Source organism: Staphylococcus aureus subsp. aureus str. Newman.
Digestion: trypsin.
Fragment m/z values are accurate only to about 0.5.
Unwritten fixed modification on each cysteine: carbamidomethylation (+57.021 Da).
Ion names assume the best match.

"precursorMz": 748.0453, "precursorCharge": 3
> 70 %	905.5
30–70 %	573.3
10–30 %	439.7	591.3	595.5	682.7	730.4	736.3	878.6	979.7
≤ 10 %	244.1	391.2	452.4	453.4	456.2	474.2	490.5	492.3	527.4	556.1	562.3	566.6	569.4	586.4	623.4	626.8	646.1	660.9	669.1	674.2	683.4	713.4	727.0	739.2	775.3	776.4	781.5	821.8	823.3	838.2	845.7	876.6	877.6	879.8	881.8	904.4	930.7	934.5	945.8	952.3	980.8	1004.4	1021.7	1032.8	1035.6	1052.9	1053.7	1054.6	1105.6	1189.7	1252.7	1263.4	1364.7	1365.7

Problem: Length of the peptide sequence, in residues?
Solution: Its length is 21 residues.

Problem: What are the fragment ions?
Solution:
mz,ion
439.7,y8^2
456.2,y4
490.5,y9^2
527.4,b10^2
569.4,y5
595.5,y11^2
623.4,b12-H2O^2
646.1,y12^2
674.2,b13-H2O^2
682.7,y6
736.3,b7
781.5,y7
823.3,b8
878.6,y8
879.8,y8 M+1
934.5,b9-H2O
979.7,y9
980.8,y9 M+1
1053.7,b10
1054.6,b10 M+1
1189.7,y11
1364.7,b13
1365.7,b13 M+1

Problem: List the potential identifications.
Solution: LGYDTGESETPITPVIIGDEK[Label:13C(6)15N(2)], 99%

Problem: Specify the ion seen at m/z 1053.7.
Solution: m/z 1053.7 = b10; the first 10 residues (LGYDTGESET), charge 1+.

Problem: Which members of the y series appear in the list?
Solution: y4, y5, y6, y7, y8, y9, y11 and y12.

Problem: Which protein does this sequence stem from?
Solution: Putative pyridoxal phosphate-dependent acyltransferase (SAV0550, P60121), residues 314 to 334.